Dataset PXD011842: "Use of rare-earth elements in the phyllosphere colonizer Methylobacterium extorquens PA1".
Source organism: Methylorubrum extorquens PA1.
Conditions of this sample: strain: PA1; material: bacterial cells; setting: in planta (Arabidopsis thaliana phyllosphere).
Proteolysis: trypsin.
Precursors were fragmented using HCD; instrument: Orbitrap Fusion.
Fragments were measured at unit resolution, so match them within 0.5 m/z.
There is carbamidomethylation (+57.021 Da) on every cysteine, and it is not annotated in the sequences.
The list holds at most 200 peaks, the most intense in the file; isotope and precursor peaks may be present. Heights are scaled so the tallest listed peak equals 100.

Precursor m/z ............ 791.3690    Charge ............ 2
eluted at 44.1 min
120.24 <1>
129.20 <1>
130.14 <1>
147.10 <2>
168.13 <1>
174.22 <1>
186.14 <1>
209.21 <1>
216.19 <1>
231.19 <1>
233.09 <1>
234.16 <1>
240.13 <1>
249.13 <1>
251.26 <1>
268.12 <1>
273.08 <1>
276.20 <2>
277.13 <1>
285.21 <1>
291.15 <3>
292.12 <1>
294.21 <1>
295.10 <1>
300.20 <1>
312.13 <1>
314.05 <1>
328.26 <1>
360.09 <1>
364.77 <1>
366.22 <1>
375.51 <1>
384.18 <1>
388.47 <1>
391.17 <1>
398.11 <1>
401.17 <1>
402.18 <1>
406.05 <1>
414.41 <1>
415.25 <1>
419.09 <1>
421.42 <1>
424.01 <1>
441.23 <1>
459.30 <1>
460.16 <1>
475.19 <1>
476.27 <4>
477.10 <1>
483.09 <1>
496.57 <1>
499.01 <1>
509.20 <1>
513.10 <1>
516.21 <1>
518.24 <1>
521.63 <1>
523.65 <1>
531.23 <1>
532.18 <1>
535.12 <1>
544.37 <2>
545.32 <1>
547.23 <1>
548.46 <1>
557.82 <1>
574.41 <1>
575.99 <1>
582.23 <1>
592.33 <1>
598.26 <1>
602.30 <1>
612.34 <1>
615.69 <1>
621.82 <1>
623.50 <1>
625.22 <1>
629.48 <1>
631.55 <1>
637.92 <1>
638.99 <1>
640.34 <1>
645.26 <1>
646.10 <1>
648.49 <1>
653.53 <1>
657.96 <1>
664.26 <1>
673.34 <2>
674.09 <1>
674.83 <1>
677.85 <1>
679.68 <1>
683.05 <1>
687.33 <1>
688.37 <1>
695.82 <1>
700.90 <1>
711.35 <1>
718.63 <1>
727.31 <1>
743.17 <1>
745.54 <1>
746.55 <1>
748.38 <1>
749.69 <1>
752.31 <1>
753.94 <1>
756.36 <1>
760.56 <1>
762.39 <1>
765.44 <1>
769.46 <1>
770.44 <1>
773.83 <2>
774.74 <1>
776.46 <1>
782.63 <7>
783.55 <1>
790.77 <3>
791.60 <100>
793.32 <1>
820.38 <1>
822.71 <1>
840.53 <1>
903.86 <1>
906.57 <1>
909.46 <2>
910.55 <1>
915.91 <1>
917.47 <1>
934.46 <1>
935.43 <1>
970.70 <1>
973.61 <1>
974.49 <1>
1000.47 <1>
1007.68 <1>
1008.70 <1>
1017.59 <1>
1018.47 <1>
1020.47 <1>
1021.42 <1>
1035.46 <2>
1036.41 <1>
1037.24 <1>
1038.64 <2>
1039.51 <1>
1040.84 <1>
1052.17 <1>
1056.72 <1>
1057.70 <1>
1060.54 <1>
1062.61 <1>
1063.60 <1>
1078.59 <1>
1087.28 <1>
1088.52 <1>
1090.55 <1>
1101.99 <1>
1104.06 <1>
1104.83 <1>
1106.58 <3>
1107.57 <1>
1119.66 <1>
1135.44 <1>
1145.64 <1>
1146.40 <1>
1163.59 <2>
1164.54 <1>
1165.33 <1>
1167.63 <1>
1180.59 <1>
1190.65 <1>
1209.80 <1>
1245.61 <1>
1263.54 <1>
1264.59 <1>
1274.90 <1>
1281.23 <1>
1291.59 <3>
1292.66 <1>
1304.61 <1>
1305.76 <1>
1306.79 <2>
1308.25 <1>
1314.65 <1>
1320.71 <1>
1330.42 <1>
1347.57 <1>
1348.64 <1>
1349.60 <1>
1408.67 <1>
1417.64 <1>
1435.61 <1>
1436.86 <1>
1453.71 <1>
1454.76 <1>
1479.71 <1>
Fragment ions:
ion	m/z
y1-H2O	129.20
y1	147.10
y2-H2O	216.19
y2	234.16
a2	240.13
b2	268.12
y3	291.15
b3-NH3	398.11
y4-NH3	402.18
b3	415.25
y5	476.27
y5 13C	477.10
b4	544.37
b4 13C	545.32
y6	547.23
y7	648.49
y12^2	657.96
b5	673.34
b12^2	674.83
y8	762.39
parent-H2O^2	782.63
b6	820.38
y9	909.46
y9 13C	910.55
b7	934.46
b7 13C	935.43
b8-NH3	1018.47
y10-H2O	1020.47
b8	1035.46
b8 13C	1036.41
y10	1038.64
y10 13C	1039.51
b9	1106.58
b9 13C	1107.57
b10	1163.59
b10 13C	1164.54
y11	1167.63
b11	1291.59
b11 13C	1292.66
y12	1314.65
b12	1348.64
b12 13C	1349.60
b13-H2O	1417.64
b13	1435.61
y13-NH3	1453.71
y13-NH3 13C	1454.76
Likeliest peptide: (pyro)-QRFEEFNTAGQGSK - 99%
Molecular formula: C68H100N20O24
Calculated monoisotopic mass: 1580.7219 Da
Mass error: +1.0 ppm
Intensity explained: 27%
Cleavages seen: 12 of 13
From protein: Fructose-1,6-bisphosphate aldolase (fba, A0A1S1NYK5)